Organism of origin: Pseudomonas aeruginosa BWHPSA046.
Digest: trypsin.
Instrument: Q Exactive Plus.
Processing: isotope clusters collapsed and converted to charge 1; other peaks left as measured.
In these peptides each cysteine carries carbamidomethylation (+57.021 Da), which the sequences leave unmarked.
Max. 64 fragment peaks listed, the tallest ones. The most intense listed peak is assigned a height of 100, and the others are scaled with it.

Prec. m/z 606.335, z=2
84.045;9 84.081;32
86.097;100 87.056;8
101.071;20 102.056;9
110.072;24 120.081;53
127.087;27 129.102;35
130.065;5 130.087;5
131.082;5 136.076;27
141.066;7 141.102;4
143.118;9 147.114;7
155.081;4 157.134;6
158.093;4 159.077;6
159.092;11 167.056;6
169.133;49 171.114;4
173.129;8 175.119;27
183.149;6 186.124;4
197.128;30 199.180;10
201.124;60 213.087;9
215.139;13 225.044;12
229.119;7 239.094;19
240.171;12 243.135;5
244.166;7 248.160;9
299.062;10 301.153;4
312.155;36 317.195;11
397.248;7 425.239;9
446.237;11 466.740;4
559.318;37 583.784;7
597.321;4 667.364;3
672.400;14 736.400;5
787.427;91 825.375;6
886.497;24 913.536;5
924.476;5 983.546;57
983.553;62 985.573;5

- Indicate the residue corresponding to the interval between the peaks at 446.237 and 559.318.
  The gap equals 113.081 and corresponds to leucine or isoleucine (L/I), which has a residue mass of 113.084.

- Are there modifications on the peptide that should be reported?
  No reportable modification.

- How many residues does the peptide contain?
  11 amino acid residues.

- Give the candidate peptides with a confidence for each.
  DIPVDILEAAR
Est. probability: 0.99

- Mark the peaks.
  {"immonium E-18": 84.045, "immonium L/I": 86.097, "immonium E": 102.056, "y1-17": 158.093, "int PV-28": 169.133, "y1": 175.119, "int PV": 197.128, "a2": 201.124, "int LE-28": 215.139, "b2": 229.119, "int LE": 243.135, "int PVD": 312.155, "y3": 317.195, "b4": 425.239, "y4": 446.237, "y5": 559.318, "precursor-18^2": 597.321, "int PVDILE": 667.364, "y6": 672.400, "y7": 787.427, "y8": 886.497, "y9": 983.553}

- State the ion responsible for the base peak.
  The ion immonium L/I accounts for m/z 86.097: the immonium ion of leucine or isoleucine.